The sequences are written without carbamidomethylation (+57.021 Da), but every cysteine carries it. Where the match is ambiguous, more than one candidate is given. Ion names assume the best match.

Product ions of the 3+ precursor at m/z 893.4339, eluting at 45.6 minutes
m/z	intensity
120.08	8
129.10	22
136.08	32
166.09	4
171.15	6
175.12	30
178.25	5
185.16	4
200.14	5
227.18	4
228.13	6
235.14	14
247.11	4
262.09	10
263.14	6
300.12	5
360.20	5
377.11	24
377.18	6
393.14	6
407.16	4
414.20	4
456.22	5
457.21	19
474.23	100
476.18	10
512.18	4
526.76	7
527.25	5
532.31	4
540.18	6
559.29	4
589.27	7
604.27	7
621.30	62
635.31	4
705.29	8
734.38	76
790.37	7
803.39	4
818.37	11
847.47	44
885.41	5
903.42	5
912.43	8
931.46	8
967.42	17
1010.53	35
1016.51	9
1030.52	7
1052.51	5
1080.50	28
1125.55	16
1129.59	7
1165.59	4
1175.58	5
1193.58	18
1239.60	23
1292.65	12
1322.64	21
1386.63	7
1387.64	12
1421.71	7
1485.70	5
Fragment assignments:
175.12,y1
377.18,y3
474.23,y4
621.30,y5
734.38,y6
847.47,y7
1010.53,y8
1125.55,y9
1239.60,y10
1386.63,y11
1485.70,y12
263.14,b2
635.31,b5
967.42,b9
1080.50,b10
1193.58,b11
1292.65,b12
456.22,y4-18
457.21,y4-17
604.27,y5-17
1322.64,y11-64
1421.71,y12-64
903.42,b9-64
1016.51,b10-64
1129.59,b11-64
1175.58,b11-18
235.14,a2
1052.51,a10
1165.59,a11
227.18,int. IL
228.13,int. GGI
247.11,int. VM[Oxidation]
262.09,int. M[Oxidation]N
300.12,int. PSD
360.20,int. LVM[Oxidation]
377.11,int. M[Oxidation]ND
393.14,int. NDY
476.18,int. VM[Oxidation]ND
540.18,int. M[Oxidation]NDY
120.08,imm. F
136.08,imm. Y
Possible sequences:
- YVKEDAM[Oxidation]GGILVM[Oxidation]NDYILFPSDR	very strong
Modifications: oxidation on M7 and oxidation on M13
Formula: C119H184N28O38S2
Precursor error: +1.2 ppm
Matched intensity: 82%
Cleavages seen: 15 of 22

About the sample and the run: Taxon: Prevotella intermedia ATCC 25611 = DSM 20706. The sample: strain: ATCC 25611. The proteins had been digested by trypsin. Data acquired on Orbitrap Fusion Lumos.